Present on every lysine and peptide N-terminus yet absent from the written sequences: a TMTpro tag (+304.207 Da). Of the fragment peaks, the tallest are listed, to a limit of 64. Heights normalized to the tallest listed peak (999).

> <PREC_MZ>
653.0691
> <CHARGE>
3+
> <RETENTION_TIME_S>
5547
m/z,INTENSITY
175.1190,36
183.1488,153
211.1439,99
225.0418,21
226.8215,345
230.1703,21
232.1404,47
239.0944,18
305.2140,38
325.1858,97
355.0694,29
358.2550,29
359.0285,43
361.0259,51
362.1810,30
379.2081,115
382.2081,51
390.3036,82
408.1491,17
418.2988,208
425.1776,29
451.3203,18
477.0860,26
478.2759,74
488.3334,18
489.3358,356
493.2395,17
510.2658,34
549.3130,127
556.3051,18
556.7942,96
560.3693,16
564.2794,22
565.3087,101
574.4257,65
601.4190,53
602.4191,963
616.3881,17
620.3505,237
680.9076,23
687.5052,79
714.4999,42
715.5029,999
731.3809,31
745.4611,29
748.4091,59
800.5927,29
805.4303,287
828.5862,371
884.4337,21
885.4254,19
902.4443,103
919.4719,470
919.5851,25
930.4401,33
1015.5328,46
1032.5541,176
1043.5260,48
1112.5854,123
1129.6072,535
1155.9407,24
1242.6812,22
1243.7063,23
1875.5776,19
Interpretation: IALLLPLNGQAAVFGR 0.99
Modified residues: only the fixed ones
Molecular formula: C85[13C]7H154N22[15N]2O22
Precursor error: +0.5 ppm
Bonds covered: 15 of 15
Measured neutral mass: 1956.185 Da
What each peak is:
  715.5029 b4
  602.4191 b3
  1129.6072 y11
  919.4719 y9
  828.5862 b5
  489.3358 b2
  805.4303 y8
  620.3505 y6
  418.2988 b1
  1032.5541 y10
  183.1488 internal-LP-CO
  549.3130 y5
  1112.5854 y11-NH3
  379.2081 y3
  902.4443 y9-NH3
  565.3087 y11^2
  211.1439 internal-LP
  325.1858 internal-PLN
  556.7942 y11-NH3^2
  390.3036 a1
  687.5052 a4
  478.2759 y4
  574.4257 a3
  748.4091 y7
  382.2081 internal-PLNG
  232.1404 y2
  1015.5328 y10-NH3
  305.2140 cleaved tag
  175.1190 y1
  510.2658 internal-PLNGQ
  731.3809 y7-NH3
  362.1810 y3-NH3
  800.5927 a5

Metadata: For digestion, trypsin was used. Mass spectrometer used: Orbitrap Fusion Lumos.